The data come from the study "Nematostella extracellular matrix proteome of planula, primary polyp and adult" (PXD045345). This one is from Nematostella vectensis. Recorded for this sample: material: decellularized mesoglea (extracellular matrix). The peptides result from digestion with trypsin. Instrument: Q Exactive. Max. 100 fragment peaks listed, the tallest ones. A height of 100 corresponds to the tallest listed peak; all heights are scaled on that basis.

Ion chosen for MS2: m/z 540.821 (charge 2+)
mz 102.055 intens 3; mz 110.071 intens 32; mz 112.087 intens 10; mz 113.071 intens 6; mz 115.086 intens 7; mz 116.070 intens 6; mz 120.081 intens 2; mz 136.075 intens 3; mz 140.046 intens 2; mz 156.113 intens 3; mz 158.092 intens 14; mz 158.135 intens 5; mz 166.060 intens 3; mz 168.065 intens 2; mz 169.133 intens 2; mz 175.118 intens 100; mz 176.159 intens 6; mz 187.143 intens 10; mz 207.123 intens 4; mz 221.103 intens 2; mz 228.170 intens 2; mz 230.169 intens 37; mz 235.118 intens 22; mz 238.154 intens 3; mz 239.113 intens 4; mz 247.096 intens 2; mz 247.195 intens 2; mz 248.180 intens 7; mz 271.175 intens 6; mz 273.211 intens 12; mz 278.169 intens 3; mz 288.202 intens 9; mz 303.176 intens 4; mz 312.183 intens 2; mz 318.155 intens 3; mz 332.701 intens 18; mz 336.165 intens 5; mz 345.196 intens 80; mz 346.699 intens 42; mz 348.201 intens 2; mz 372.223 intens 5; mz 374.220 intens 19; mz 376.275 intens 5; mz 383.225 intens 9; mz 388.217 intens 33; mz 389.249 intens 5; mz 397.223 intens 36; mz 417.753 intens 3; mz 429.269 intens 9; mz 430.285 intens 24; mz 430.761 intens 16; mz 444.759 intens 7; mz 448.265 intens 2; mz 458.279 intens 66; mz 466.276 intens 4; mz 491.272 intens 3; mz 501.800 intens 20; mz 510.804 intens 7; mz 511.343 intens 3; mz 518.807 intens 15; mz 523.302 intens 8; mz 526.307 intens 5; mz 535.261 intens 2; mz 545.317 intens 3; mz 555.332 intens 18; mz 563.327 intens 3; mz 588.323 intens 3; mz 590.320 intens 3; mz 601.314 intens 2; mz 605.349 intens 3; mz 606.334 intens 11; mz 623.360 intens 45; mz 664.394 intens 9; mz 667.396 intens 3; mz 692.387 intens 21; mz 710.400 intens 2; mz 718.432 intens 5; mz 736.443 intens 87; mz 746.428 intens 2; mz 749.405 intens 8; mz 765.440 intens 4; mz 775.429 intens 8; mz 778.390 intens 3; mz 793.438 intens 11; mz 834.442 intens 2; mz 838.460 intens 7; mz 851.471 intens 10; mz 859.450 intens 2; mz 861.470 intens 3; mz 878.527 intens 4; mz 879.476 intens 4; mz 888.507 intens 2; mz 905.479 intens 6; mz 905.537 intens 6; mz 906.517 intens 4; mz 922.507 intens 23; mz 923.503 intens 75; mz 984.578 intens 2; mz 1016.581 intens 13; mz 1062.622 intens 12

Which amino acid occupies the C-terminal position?
Arginine (R).

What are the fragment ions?
175.118 is y1 | 288.202 is y2 | 389.249 is y3 | 526.307 is y4 | 623.360 is y5 | 312.183 is y5++ | 736.443 is y6 | 345.196 is b1 | 458.279 is b2 | 555.332 is b3 | 692.387 is b4 | 346.699 is b4++ | 793.438 is b5 | 397.223 is b5++ | 906.517 is b6 | 158.092 is y1-NH3 | 271.175 is y2-NH3 | 372.223 is y3-NH3 | 605.349 is y5-H2O | 606.334 is y5-NH3 | 303.176 is y5-H2O++ | 718.432 is y6-H2O | 775.429 is b5-H2O | 388.217 is b5-H2O++ | 888.507 is b6-H2O | 444.759 is b6-H2O++ | 430.285 is a2 | 664.394 is a4 | 765.440 is a5 | 878.527 is a6 | 207.123 is int PH-CO | 221.103 is int HT-H2O | 235.118 is int PH | 239.113 is int HT | 318.155 is int PHT-H2O | 336.165 is int PHT | 348.201 is int IPH | 110.071 is immonium H | 112.087 is immonium R-NH3 | 230.169 is tag ion

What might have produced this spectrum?
[+229.1629]-DIPHTLR - 99%